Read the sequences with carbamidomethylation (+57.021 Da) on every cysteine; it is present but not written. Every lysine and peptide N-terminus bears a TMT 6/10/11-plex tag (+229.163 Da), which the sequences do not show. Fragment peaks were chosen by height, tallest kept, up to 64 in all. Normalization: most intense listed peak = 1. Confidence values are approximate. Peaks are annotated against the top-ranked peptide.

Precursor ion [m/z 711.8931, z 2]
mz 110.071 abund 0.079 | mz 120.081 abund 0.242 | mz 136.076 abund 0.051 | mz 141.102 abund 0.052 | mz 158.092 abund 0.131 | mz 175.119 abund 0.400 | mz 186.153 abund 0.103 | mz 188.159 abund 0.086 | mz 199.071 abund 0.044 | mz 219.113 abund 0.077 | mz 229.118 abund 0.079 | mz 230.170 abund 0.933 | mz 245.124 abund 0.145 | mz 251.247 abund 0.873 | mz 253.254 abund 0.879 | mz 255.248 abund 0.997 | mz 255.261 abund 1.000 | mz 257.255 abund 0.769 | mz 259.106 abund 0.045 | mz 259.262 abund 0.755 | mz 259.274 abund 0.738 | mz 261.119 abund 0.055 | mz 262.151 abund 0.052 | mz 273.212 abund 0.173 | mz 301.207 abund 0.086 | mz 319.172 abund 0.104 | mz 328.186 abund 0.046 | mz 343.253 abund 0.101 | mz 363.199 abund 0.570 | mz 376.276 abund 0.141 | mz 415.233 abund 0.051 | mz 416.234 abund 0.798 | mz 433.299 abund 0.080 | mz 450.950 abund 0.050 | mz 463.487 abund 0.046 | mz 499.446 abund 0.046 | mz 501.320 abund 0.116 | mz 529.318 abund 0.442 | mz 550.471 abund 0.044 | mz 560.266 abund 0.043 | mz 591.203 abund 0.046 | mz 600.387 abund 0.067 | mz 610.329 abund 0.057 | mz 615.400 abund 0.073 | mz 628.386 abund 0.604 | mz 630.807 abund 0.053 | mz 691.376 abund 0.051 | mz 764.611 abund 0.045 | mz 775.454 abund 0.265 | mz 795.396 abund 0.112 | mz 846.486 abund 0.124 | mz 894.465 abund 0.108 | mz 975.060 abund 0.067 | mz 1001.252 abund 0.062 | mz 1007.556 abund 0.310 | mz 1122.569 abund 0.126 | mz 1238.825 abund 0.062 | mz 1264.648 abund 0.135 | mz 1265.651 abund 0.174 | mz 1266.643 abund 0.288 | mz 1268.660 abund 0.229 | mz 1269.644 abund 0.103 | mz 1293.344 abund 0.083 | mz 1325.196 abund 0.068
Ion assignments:
175.119: y1+
262.151: y2+
363.199: y3+
795.396: y7+
894.465: y8+
1007.556: y9+
1122.569: y10+
301.207: b1+
416.234: b2+
529.318: b3+
628.386: b4+
775.454: b5+
846.486: b6+
158.092: y1-NH3+
245.124: y2-NH3+
560.266: y5-NH3+
273.212: a1+
501.320: a3+
600.387: a4+
328.186: internal DIV
120.081: Imm-F
230.170: intact tag
Leading candidate: ADIVFAVDTSR (99%)
Monoisotopic mass: 1421.7717 Da
Precursor error: -0.1 ppm
Cleavages seen: 9 of 10
Residues the ladder does not order: V7-D8

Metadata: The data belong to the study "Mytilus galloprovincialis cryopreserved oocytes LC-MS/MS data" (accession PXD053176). Sample species: Mytilus galloprovincialis. The sample: material: oocytes; multiplexed conditions: seawater control, DMSO 1.5 M, ethylene glycol 1.5 M, each cryoprotectant with flash freezing or monitored slow freezing; fraction: 4. Proteins were subjected to digestion with trypsin. The data come from LTQ Orbitrap Elite.